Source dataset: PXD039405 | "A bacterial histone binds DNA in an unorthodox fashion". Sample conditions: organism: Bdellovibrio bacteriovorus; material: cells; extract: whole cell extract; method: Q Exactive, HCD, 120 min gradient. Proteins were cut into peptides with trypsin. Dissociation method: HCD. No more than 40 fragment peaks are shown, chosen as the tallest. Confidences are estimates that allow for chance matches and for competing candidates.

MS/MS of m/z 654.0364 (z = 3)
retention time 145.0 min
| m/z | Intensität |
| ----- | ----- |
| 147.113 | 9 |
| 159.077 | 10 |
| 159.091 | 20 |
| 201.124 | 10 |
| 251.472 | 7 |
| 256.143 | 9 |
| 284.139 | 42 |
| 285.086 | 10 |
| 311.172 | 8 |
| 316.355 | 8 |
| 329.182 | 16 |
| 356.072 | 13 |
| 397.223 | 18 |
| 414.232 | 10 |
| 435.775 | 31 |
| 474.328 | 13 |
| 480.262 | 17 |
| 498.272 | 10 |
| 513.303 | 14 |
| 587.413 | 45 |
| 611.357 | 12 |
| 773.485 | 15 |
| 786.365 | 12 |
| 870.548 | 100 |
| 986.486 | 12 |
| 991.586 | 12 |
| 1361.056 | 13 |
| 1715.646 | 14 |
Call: VTQLAYWDIPWLTLLK (near certain)
Formula: C97H146N20O23 | Calculated mass: 1959.0870 Da | Error: +0.2 ppm | Explained intensity: 75% | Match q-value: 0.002 | Precursor neutral mass: 1959.087 Da | Residues the ladder does not order: V1-T2, L4-A5, Y6-I9, T13-L15
Peaks accounted for: 870.548 = y7, 587.413 = y5, 284.139 = internal PW, 435.775 = y7++, 159.091 = W immonium, 397.223 = internal IPW, 329.182 = b3, 773.485 = y6, 513.303 = b5, 474.328 = y4, 611.357 = internal PWLTL, 414.232 = internal TQLA, 498.272 = internal PWLT, 201.124 = b2, 147.113 = y1, 256.143 = internal PW-CO, 311.172 = b3-H2O